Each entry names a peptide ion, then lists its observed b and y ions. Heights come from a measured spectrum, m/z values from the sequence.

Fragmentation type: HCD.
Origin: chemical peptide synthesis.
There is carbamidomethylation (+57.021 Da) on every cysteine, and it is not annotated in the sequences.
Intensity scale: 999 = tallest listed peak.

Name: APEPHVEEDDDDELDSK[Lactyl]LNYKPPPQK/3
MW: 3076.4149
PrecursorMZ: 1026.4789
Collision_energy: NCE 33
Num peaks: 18
147.113 105 y1
169.097 77 b2
298.140 59 b3
372.224 118 y3
395.193 50 b4
469.277 206 y4
542.811 66 y9²⁺
566.330 999 y5
631.320 81 b6
675.260 62 b12²⁺
694.425 63 y6
739.781 89 b13²⁺
857.488 78 y7
971.531 157 y8
1084.615 129 y9
1349.513 69 b12
1478.555 111 b13
1591.639 59 b14

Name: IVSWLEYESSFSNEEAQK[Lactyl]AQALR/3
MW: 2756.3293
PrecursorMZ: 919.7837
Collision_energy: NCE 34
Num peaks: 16
175.119 999 y1
213.160 361 b2
288.203 328 y2
300.192 226 b3
359.240 508 y3
486.271 105 b4
487.299 557 y4
558.336 991 y5
758.452 715 y6
886.510 644 y7
957.548 870 y8
1086.590 629 y9
1215.633 197 y10
1329.676 153 y11
1341.636 86 b11
1416.708 141 y12

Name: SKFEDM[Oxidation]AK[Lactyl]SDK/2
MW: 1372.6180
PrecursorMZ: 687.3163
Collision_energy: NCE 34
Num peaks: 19
147.113 197 y1
216.134 815 b2
262.140 164 y2
349.172 308 y3
363.203 304 b3
492.245 87 b4
549.288 230 y4
579.753 53 y9²⁺
607.272 148 b5
620.325 189 y5
643.800 114 y10²⁺
767.360 279 y6
825.345 42 b7
882.387 323 y7
1011.430 499 y8
1025.461 37 b8
1112.493 21 b9
1158.498 999 y9
1227.520 40 b10

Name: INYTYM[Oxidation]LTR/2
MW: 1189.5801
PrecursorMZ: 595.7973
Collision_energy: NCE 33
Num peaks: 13
175.119 300 y1
228.134 999 b2
276.167 145 y2
350.178 50 y5²⁺
389.251 202 y3
391.198 99 b3
482.234 27 y7²⁺
492.245 20 b4
536.286 240 y4
699.349 758 y5
800.397 793 y6
963.460 838 y7
1077.503 464 y8

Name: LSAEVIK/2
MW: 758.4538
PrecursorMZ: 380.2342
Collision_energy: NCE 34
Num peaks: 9
147.113 999 y1
201.123 434 b2
260.197 94 y2
272.160 112 b3
359.265 316 y3
401.203 23 b4
488.308 155 y4
559.345 930 y5
646.377 33 y6

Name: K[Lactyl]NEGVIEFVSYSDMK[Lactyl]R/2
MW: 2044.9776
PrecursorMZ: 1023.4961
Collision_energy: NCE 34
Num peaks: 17
175.119 492 y1
315.166 438 b2
375.235 67 y2
444.209 282 b3
501.230 240 b4
506.276 327 y3
600.299 153 b5
708.334 249 y5
871.398 179 y6
958.430 769 y7
1057.498 537 y8
1204.567 759 y9
1333.609 973 y10
1446.693 999 y11
1545.762 105 y12
1602.783 309 y13
1731.826 168 y14

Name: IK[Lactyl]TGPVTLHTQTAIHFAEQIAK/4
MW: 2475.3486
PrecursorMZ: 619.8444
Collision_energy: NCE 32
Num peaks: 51
147.113 790 y1
218.150 398 y2
314.207 999 b2
331.234 100 y3
374.217 63 b10³⁺
415.255 230 b3
441.768 105 b8²⁺
459.293 125 y4
472.253 574 y8²⁺
472.277 100 b4
532.283 119 y14³⁺
564.314 28 y10²⁺
588.335 130 y5
603.660 33 y16³⁺
606.668 66 b16³⁺
614.838 183 y11²⁺
630.348 59 b17³⁺
659.372 373 y6
668.398 69 b6
669.034 185 y18³⁺
675.375 20 b12²⁺
678.867 126 y12²⁺
688.041 269 y19³⁺
710.893 26 b13²⁺
716.048 123 b19³⁺
721.723 467 y20³⁺
729.391 240 y13²⁺
769.445 52 b7
788.429 77 y21³⁺
797.920 504 y14²⁺
806.441 609 y7
854.462 262 y15²⁺
882.529 17 b8
904.986 172 y16²⁺
909.499 12 b16²⁺
943.500 414 y8
945.018 15 b17²⁺
954.521 171 y17²⁺
1003.047 102 y18²⁺
1009.539 23 b18²⁺
1019.588 26 b9
1031.558 438 y19²⁺
1056.584 114 y9
1073.568 47 b19²⁺
1127.621 30 y10
1228.668 78 y11
1349.742 6 b12
1420.779 30 b13
1457.775 62 y13
1533.864 16 b14
1594.834 18 y14

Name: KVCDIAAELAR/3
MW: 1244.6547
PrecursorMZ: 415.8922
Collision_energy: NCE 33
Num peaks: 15
175.119 999 y1
228.171 45 b2
246.156 224 y2
280.164 57 y5²⁺
344.178 59 b6²⁺
359.240 461 y3
372.224 25 y7²⁺
388.201 92 b3
488.283 527 y4
503.228 500 b4
559.320 651 y5
616.312 254 b5
630.357 244 y6
687.349 65 b6
758.387 60 b7